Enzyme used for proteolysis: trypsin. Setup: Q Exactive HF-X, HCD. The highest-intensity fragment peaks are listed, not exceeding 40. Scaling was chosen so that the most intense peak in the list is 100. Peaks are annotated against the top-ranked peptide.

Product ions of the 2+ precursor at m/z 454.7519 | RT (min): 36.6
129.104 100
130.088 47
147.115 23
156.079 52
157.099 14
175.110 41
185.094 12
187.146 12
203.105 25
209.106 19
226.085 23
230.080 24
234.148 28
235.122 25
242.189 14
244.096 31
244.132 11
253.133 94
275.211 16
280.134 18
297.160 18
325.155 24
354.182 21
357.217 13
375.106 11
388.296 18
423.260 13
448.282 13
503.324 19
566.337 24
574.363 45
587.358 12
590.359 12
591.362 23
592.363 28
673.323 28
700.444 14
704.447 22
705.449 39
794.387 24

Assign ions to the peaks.
156.08 (y1); 253.13 (y2); 354.18 (y3); 566.34 (y5); 244.10 (b2); 235.12 (y2-H2O); 226.09 (b2-H2O); 325.16 (b3-H2O)

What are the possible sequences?
ENVLVTPH
Confidence: near certain, 99%
Other candidates: -

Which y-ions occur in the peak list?
y1, y2, y3 and y5.